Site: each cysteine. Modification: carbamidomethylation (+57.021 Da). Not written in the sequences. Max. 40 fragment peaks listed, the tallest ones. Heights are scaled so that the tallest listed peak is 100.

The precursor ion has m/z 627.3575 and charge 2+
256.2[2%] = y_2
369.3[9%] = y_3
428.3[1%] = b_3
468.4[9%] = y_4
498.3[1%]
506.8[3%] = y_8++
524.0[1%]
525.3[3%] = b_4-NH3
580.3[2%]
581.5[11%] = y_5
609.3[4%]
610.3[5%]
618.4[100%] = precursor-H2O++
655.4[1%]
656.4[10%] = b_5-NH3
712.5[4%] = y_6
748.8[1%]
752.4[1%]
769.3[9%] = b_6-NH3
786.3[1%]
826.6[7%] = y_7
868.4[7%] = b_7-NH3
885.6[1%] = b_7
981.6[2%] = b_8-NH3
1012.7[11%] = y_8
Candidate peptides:
1. QLWNMLVLAR(+10) [very strong, 99%]
Formula: C51[13C]6H94N12[15N]4O13S
Precursor mass error: +1.2 ppm
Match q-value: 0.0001
Protein match: succinate dehydrogenase (sdhA, A0A0H3K851)
Location: 507-516
Precursor neutral mass: 1252.700 Da
Stretches of unproven order: Q1-L2, A9-R10

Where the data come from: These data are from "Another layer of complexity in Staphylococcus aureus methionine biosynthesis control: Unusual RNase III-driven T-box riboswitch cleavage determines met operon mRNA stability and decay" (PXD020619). The sample was sourced from Staphylococcus aureus subsp. aureus str. Newman. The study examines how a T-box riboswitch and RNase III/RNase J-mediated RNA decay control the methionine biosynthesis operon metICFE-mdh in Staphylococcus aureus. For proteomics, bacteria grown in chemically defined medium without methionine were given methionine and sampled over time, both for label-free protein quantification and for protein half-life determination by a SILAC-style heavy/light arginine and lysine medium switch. The proteins had been digested by trypsin. Fragmentation | CID. Fragments were measured at unit resolution, so match them within 0.5 m/z.